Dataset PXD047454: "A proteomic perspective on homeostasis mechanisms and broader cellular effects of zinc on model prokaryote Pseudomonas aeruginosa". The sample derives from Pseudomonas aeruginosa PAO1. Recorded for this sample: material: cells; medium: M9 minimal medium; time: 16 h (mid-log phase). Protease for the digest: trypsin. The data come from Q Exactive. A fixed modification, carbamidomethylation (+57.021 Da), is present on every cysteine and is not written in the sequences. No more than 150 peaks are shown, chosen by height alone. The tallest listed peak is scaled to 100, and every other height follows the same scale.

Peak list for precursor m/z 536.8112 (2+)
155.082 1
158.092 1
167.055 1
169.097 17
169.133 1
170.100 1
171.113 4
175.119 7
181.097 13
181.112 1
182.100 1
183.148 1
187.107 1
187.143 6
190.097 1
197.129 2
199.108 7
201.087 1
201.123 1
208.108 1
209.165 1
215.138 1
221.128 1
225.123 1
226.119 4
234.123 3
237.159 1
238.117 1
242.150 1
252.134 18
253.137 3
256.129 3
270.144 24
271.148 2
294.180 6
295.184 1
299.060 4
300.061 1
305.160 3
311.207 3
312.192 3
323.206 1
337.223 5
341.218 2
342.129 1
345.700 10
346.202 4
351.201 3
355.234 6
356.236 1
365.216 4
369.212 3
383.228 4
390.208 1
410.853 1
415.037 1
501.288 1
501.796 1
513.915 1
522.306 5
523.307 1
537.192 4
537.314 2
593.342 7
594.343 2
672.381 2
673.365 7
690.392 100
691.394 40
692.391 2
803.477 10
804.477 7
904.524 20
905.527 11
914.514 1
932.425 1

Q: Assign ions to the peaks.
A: 175.119 y1, 522.306 y4, 593.342 y5, 690.392 y6, 345.700 y6^2+, 803.477 y7, 904.524 y8, 501.288 y9^2+, 169.097 b2, 270.144 b3, 383.228 b4, 158.092 y1-NH3, 305.160 y2-NH3, 672.381 y6-H2O, 673.365 y6-NH3, 252.134 b3-H2O, 365.216 b4-H2O, 242.150 a3, 355.234 a4, 171.113 int(PT-CO), 181.097 int(PT-H2O), 187.143 int(TL-CO), 197.129 int(TL-H2O), 199.108 int(PT), 201.123 int(SI), 215.138 int(TL), 238.117 int(PAS-H2O), 256.129 int(PAS), 294.180 int(PTL-H2O), 312.192 int(PTL), 369.212 int(LPAS), 170.100 b2 M+1, 182.100 int(PT-H2O) M+1, 253.137 b3-H2O M+1, 271.148 b3 M+1, 295.184 int(PTL-H2O) M+1, 346.202 y6^2+ M+1, 356.236 a4 M+1, 523.307 y4 M+1, 594.343 y5 M+1, 691.394 y6 M+1, 692.391 y6 M+2, 804.477 y7 M+1, 905.527 y8 M+1

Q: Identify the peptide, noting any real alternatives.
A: APTLPASIFR - 99%

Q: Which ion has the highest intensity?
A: The ion observed at m/z 690.392 is y6. It represents the last 6 residues (PASIFR), charge 1+.

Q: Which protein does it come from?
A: Phosphomannomutase/phosphoglucomutase (algC, P26276), residues 6 to 15.